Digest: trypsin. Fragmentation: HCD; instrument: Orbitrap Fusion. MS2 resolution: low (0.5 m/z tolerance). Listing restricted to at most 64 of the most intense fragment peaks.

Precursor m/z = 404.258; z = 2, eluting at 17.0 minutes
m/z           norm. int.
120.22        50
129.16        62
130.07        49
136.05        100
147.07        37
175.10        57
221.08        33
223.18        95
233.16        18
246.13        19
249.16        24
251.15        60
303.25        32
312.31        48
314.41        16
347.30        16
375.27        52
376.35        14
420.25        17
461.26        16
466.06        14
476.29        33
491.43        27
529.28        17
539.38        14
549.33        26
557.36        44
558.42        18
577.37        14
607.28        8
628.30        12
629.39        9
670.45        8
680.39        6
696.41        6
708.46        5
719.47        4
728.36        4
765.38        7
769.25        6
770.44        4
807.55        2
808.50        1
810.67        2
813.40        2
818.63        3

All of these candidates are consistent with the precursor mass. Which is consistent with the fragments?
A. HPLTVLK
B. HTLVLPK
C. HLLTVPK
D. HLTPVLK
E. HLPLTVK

Chosen: E (HLPLTVK). The b and y ions that match come to 2 for A, 2 for B, 5 for C, 4 for D and 7 for E.

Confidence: 98%
Assignments:
y1-H2O+	129.16
y1+	147.07
a2+	223.18
b2-H2O+	233.16
y2+	246.13
b2+	251.15
y3+	347.30
b4+	461.26
y5-H2O+	539.38
y5+	557.36
y5+ isotope	558.42
y6+	670.45